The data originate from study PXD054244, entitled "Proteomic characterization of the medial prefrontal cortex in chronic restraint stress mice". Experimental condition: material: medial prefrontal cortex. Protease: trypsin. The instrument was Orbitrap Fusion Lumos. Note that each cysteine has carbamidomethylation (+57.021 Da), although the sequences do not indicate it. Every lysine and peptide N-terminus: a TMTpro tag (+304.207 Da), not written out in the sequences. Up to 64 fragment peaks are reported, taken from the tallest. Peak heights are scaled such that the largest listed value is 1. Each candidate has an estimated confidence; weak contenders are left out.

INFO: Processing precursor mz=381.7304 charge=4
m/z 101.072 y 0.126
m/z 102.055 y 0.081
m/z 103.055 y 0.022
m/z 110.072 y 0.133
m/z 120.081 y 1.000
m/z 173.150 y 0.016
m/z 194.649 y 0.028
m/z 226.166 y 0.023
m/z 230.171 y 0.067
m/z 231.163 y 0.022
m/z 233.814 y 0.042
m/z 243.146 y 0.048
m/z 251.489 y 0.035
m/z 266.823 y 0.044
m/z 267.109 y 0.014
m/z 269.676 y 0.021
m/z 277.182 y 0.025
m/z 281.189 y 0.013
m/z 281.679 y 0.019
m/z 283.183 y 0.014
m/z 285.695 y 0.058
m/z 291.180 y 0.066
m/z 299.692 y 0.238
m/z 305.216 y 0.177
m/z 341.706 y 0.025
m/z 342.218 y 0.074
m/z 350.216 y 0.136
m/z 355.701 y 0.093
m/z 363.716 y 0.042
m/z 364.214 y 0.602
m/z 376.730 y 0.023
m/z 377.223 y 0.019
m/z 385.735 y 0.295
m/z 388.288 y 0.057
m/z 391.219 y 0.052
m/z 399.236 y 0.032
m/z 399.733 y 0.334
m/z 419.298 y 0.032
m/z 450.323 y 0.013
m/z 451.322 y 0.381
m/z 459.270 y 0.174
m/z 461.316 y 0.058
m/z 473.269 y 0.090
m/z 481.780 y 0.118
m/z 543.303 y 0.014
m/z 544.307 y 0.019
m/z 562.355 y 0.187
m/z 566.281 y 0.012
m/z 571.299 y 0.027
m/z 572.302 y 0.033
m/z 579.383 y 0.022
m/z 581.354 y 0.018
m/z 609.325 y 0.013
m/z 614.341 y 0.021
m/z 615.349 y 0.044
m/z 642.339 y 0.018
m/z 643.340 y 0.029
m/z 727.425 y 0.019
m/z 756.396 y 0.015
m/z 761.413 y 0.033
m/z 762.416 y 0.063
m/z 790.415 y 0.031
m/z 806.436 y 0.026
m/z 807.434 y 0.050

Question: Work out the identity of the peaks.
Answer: 451.322 -> y1 +K | 226.166 -> y1++ | 579.383 -> y2 +Q | 461.316 -> b1 +R | 231.163 -> b1++ | 299.692 -> b2++ +H | 727.425 -> b3 +E | 364.214 -> b3++ | 243.146 -> b3+++ | 399.733 -> b4++ +A | 266.823 -> b4+++ | 473.269 -> b5++ +F | 562.355 -> y2-NH3 | 281.679 -> y2-NH3++ | 581.354 -> b2-NH3 | 291.180 -> b2-NH3++ | 355.701 -> b3-NH3++ | 391.219 -> b4-NH3++ | 377.223 -> parent-H2O++++ | 267.109 -> int. HE | 101.072 -> imm Q | 102.055 -> imm E | 110.072 -> imm H | 120.081 -> imm F | 305.216 -> intact tag

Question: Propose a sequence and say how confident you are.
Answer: {"RHEAFQK": "98%"}

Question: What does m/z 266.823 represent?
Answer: Ion: b4+++. m/z: 266.823. Corresponds to the first 4 residues (RHEA), charge 3+.